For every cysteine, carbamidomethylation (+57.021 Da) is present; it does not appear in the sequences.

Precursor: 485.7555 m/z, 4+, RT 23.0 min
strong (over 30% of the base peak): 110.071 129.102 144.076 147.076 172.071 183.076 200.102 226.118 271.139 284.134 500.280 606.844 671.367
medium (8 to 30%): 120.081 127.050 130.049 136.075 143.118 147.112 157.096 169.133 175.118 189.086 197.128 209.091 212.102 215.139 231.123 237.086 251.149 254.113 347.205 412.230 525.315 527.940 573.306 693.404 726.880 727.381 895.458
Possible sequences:
1) NGVAQEPVHLDSPAIKHQ	99%
Mods: none
Molecular formula: C84H134N26O27
Calculated monoisotopic mass: 1938.9912 Da
Explained intensity: 66%
Source protein: Alpha-1B-glycoprotein (A1BG, P04217)
Residues: 63-80
Taxon: Homo sapiens
Precursor neutral mass: 1938.993 Da
Residues whose order the peaks leave open: N1-G2, A4-E6, P7-V8, H9-L10, D11-S12, P13-A14
Peak identities:
int GV-CO: 129.10
y2: 284.13
H immonium: 110.07
b2: 172.07
int AQ: 200.10
y12^2: 671.37
b3: 271.14
y1: 147.08
a2: 144.08
y13-H2O^2 13C: 727.38
y10^2: 573.31
y13-H2O^2: 726.88
y3: 412.23
int PV-CO: 169.13
y6^2: 347.21
y6: 693.40
int PV: 197.13
b3-NH3: 254.11
int GV: 157.10
y1-NH3: 130.05
y8: 895.46
y4: 525.32
int HL: 251.15

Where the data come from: Sample species: Homo sapiens. Recorded for this sample: material: urine; clinical group: healthy; extract: protein fraction (ultrafiltration retentate, digested); fraction: fraction 6; method: LC-MS/MS, Q Exactive. Ions fragmented via HCD.